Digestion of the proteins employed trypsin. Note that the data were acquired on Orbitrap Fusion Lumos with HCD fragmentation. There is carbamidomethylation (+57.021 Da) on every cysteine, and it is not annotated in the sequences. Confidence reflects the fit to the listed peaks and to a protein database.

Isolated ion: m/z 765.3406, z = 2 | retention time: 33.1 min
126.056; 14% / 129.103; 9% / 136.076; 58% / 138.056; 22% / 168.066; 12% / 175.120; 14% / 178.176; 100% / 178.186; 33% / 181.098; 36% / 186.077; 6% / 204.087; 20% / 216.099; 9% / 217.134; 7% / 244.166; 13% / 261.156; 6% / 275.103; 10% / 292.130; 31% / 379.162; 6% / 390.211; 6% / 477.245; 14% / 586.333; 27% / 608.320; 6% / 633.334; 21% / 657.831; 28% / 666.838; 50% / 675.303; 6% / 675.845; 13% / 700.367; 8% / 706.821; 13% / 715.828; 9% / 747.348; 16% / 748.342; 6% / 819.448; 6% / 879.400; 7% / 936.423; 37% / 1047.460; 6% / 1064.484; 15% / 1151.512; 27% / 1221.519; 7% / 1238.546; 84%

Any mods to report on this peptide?
No modification to report.

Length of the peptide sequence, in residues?
Peptide length = 14 residues.

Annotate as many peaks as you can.
175.120: y1 | 390.211: y3 | 477.245: y4 | 633.334: y6 | 879.400: y8 | 936.423: y9 | 1064.484: y10 | 1151.512: y11 | 1238.546: y12 | 292.130: b2 | 379.162: b3 | 747.348: y7-17 | 1047.460: y10-17 | 1221.519: y12-17 | 275.103: b2-17 | 216.099: int. QS | 136.076: imm Y

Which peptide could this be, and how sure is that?
YQSSQGDMGVSQSR, probability 0.99

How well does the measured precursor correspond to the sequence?
The calculated m/z equals 765.3361; accordingly, the error equals +5.9 ppm.